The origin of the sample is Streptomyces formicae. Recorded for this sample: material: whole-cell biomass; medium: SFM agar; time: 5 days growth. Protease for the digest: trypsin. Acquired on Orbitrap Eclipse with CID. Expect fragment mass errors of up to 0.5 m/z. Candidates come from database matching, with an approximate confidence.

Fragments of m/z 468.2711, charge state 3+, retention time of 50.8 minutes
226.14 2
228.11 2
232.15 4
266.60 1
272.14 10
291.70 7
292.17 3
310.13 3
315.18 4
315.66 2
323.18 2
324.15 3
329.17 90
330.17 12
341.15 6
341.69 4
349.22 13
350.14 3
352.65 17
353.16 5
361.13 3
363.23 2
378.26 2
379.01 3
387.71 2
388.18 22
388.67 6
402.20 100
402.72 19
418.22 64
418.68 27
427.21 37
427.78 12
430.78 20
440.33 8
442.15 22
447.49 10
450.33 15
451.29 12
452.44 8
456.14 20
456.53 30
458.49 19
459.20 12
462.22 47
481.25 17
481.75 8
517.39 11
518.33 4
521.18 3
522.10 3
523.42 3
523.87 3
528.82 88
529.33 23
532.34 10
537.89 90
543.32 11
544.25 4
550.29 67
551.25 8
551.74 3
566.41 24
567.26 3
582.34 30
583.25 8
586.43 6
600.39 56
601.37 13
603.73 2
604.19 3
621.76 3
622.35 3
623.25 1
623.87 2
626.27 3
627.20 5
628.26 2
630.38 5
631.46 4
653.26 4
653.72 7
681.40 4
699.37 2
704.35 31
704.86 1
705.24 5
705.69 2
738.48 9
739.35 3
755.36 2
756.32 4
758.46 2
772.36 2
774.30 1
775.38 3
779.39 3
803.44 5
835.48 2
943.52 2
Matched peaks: 272.14 -> y2 | 329.17 -> y3 | 442.15 -> y4 | 543.32 -> y5 | 600.39 -> y6 | 699.37 -> y7 | 756.32 -> y8 | 427.21 -> y9++ | 550.29 -> b3 | 704.35 -> b5 | 803.44 -> b6 | 402.20 -> b6++ | 430.78 -> b7++ | 481.25 -> b8++ | 537.89 -> b9++ | 566.41 -> b10++ | 532.34 -> b3-H2O | 528.82 -> b9-H2O++ | 462.22 -> prec-H2O+++ | 544.25 -> y5 M+1 | 551.25 -> b3 M+1 | 601.37 -> y6 M+1
Peptide call: (+304.21)-GTSPGVGTLGPR [almost certain]
Formula: C54[13C]7H104N16[15N]2O19; Explained intensity: 57%; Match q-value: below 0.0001; Protein: Xaa-Pro dipeptidyl-peptidase C-terminal domain-containing protein (KY5_7108, A0A291QKT7); Location: 416-427; Taxon: Streptomyces formicae; Observed mass: 1401.791 Da; Residues whose order the peaks leave open: G1-S3, P11-R12